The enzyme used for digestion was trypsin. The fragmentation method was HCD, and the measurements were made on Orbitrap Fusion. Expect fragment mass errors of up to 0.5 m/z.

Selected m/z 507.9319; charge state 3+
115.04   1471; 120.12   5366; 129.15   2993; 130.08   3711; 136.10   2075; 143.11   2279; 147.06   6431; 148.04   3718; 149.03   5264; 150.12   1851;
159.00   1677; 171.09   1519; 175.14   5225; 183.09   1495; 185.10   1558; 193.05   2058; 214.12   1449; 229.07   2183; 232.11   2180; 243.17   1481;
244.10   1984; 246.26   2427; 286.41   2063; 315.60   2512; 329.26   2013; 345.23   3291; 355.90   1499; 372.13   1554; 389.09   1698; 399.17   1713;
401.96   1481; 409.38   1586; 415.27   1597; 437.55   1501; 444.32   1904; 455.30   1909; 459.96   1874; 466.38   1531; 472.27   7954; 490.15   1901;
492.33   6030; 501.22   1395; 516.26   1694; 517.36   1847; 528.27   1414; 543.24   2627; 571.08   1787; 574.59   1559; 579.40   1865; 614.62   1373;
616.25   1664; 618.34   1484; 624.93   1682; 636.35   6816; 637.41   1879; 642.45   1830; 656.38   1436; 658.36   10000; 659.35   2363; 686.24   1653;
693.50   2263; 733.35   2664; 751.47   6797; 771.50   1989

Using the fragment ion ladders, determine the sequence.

Neutral precursor mass: 1520.774 Da, from m/z 507.9319 at charge 3+.

In the y series, reading runs from the C-terminus and begins at water plus a proton (19.018):
y1 175.14: +156.12 = R
y2 246.26: +71.12 = A
y3 345.23: +98.97 = V
y4 492.33: +147.10 = F
y5 579.40: +87.07 = S
y6 636.35: +56.95 = G
y7 751.47: +115.12 = D
From the end of the y ladder to the whole peptide (MH+): 770.31 = unidentified residues

The b series is read from the N-terminus and starts from a proton (1.007):
b? 658.36: +657.35 = unidentified residues
b? 771.50: +113.14 = L/I

Partial sequence: (657.35 Da)LDGSFVAR. Leu and Ile weigh the same, so both are written L.

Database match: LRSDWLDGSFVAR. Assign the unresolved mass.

657.35 Da is LRSDW, whose residues add up to 657.323.
Calculated mass 1520.774 Da; observed 1520.774 Da.

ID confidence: 99%
Assignments: 120.12: imm F; 175.14: y1; 246.26: y2; 329.26: a3; 345.23: y3; 472.27: b4 or b8^2+; 492.33: y4; 579.40: y5; 636.35: y6; 637.41: y6 13C; 658.36: b5; 659.35: b5 13C; 751.47: y7; 771.50: b6